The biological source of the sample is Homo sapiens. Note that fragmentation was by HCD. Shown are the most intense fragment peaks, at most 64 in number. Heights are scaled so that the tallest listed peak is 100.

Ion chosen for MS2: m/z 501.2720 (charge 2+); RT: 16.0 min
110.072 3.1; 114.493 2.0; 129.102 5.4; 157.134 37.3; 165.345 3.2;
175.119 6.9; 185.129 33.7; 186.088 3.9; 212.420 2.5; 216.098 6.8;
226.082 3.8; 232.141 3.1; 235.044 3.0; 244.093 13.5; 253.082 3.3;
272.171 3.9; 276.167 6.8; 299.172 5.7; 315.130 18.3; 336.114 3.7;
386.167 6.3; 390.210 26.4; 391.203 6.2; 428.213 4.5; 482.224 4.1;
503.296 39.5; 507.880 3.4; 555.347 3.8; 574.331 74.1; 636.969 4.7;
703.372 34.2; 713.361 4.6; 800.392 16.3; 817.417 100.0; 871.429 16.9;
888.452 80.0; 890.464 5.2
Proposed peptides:
- IANEAINTR (0.99)
PTMs: none | Chemical formula: C41H72N14O15 | Theoretical neutral mass: 1000.5302 Da | Explained intensity: 90% | Backbone bonds with an ion: 8 of 8 | Stretches of unproven order: none
Matched peaks: a2 (157.134), y1 (175.119), b2 (185.129), internal AN (186.088), internal NT (216.098), internal NE-H2O (226.082), internal NE (244.093), y2 (276.167), b3 (299.172), internal ANE (315.130), internal ANEA (386.167), y3 (390.210), b4 (428.213), b5-NH3 (482.224), y4 (503.296), y5 (574.331), y6 (703.372), y7-NH3 (800.392), y7 (817.417), y8-NH3 (871.429), y8 (888.452)